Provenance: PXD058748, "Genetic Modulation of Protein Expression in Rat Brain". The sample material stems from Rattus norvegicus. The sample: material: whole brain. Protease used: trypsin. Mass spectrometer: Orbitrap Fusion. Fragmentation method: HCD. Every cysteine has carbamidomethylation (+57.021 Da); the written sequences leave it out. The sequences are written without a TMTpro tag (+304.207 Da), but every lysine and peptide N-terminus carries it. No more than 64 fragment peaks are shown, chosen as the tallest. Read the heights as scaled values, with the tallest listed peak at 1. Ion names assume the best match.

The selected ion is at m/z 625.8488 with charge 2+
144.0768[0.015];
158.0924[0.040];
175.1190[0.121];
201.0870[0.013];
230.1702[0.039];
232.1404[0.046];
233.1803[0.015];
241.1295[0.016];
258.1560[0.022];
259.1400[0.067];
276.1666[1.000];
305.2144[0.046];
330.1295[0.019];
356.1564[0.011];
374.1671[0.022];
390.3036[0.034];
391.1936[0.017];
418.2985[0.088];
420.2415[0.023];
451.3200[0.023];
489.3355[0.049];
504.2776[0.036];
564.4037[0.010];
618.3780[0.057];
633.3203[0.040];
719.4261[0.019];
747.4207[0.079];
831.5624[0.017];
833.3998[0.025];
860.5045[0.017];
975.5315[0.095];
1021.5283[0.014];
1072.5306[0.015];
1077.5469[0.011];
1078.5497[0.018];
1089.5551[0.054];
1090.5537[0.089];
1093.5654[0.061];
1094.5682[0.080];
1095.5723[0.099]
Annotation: y1 +R (175.1190); y2 +T (276.1666); y3 +D (391.1936); y4 +L (504.2776); y5 +E (633.3203); y7 +AE (833.3998); b1 +L (418.2985); b2 +A (489.3355); b3 +E (618.3780); b4 +E (747.4207); b5 +L (860.5045); b6 +D (975.5315); y1-NH3 (158.0924); y2-H2O (258.1560); y2-NH3 (259.1400); y3-NH3 (374.1671); a1 (390.3036); a4 (719.4261); int AE (201.0870); int AEE (330.1295); cleaved tag (305.2144)
Candidate: LAEELDTR - 99%
Monoisotopic mass: 1249.6839 Da
Mass error: -0.7 ppm
Neutral mass: 1249.683 Da
Order not shown by the fragments: none